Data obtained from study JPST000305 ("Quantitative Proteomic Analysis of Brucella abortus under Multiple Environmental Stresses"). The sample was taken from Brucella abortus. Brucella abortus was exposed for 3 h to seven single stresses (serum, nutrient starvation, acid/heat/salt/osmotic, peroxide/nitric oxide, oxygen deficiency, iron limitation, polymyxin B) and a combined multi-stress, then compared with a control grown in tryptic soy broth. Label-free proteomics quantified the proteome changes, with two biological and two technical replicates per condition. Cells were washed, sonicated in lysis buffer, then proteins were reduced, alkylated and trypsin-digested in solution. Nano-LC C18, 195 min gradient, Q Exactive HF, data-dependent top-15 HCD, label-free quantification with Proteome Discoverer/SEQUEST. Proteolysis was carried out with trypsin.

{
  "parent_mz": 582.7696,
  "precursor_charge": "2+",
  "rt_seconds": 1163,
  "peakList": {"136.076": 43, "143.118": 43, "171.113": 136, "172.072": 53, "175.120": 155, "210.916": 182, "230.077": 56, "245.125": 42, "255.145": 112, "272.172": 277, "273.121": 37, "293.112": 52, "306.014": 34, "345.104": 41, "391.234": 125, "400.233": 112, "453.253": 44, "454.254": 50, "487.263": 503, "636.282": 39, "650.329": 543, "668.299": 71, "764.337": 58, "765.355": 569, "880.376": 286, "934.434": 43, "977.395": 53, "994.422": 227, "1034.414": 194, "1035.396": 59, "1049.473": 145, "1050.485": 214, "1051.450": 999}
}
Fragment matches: 175.120: y(1), 272.172: y(2), 400.233: y(3), 487.263: y(4), 650.329: y(5), 765.355: y(6), 880.376: y(7), 994.422: y(8), 1051.450: y(9), 171.113: b(2), 255.145: y(2)-17, 977.395: y(8)-17, 1034.414: y(9)-17, 143.118: a(2), 172.072: internal-GN, 230.077: internal-ND, 345.104: internal-NDD, 136.076: Y immonium
Candidate peptides:
1. IGNDDYSQPR, very high
Modified residues: none; Molecular formula: C48H73N15O19; Calculated monoisotopic mass: 1163.5207 Da; Share of listed intensity explained: 79%; Backbone bonds with an ion: 9 of 9; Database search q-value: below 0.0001; Taxon: Brucella abortus; Measured neutral mass: 1163.525 Da; Residues the ladder does not order: none